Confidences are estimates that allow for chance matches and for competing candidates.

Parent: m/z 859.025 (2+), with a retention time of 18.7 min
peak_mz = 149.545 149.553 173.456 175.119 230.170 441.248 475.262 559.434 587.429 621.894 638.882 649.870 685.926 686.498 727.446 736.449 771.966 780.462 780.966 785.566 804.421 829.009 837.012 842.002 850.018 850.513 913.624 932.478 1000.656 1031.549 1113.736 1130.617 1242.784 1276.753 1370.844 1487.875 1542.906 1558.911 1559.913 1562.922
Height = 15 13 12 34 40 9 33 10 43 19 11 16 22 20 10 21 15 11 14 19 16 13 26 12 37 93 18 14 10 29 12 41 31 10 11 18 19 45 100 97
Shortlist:
1. (+229.16)-K(+229.16)VVQSLEQTAR - firm
Molecular formula: C69[13C]8H135N19[15N]2O22; Bonds covered: 10 of 10; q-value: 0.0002; From protein: Translin (TSN, Q15631); Protein's organism: Homo sapiens
Fragment annotation: 175.119 y1, 230.170 tag ion, 475.262 y4, 559.434 a1, 587.429 b1, 621.894 b7++, 685.926 b8++, 686.498 b2, 727.446 b9-H2O++, 736.449 b9++, 771.966 b10++, 785.566 b3, 804.421 y7, 850.018 precursor-H2O++, 850.513 precursor-NH3++, 913.624 b4, 932.478 y8, 1000.656 b5, 1031.549 y9, 1113.736 b6, 1130.617 y10, 1242.784 b7, 1370.844 b8

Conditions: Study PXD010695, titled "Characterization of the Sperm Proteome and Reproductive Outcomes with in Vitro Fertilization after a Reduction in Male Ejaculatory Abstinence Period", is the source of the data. The sample originates from Homo sapiens. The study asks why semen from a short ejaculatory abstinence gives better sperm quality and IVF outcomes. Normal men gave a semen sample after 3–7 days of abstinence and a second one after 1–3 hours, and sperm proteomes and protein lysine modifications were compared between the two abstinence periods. The protein sample was treated with trypsin for digestion. Spectra were recorded on Orbitrap Fusion using HCD fragmentation.